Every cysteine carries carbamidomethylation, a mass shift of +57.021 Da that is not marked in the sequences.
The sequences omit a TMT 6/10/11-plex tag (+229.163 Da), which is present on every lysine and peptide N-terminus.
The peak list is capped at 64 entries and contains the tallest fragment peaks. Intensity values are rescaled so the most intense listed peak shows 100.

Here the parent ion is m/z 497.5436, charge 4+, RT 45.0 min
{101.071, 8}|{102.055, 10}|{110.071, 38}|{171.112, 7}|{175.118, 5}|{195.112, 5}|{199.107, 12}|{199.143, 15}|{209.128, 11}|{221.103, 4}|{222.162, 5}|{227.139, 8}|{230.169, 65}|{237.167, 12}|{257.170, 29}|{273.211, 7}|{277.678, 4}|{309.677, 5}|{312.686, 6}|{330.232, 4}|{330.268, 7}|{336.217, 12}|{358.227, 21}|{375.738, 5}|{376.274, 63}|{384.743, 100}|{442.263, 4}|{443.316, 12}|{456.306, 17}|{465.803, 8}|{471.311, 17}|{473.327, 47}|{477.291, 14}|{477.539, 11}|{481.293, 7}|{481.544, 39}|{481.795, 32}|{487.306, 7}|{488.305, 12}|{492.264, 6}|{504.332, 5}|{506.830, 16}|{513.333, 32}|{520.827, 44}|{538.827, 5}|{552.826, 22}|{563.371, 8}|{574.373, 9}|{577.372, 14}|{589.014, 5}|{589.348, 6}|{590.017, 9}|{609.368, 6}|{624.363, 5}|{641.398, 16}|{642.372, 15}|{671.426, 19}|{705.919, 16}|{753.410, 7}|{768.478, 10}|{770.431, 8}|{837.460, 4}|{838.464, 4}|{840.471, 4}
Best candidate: QIM(ox)KEIQEHK (prob. 99%)
Chemical formula: C79[13C]12H154N19[15N]3O24S | Monoisotopic mass: 1986.1541 Da | Intensity explained: 46% | Bonds covered: 8 of 9 | Source protein: Septin-7 (Septin7, O55131) | Position in protein: 209-218 | Organism: Mus musculus | Precursor neutral mass: 1986.145 Da | Order not fixed by the main ion series: M3-K4
Assignments: 230.17 [cleaved tag], 376.27 [y1], 481.54 [precursor-CH4SO^4+], 110.07 [imm. H], 481.80 [precursor-CH4SO^4+ isotope], 513.33 [y2], 257.17 [y2^2+], 552.83 [b5^2+], 358.23 [b1], 471.31 [b2], 642.37 [y3], 488.31 [b4^2+], 443.32 [a2], 102.06 [imm. E], 770.43 [y4], 101.07 [imm. Q], 753.41 [y4-NH3], 609.37 [b6^2+], 312.69 [y3-H2O^2+], 624.36 [y3-H2O], 330.23 [a1], 442.26 [y5^2+]

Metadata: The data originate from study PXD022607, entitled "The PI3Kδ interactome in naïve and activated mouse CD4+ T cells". Sample source (organism): Mus musculus. Sample conditions: material: CD4+ T cell blasts; extract: streptavidin affinity purification; mixed: p110δ-AviTag vs control pull-down, unstimulated vs TCR-stimulated. Proteins were cut into peptides with trypsin. MS/MS on Q Exactive Plus, fragmentation by HCD.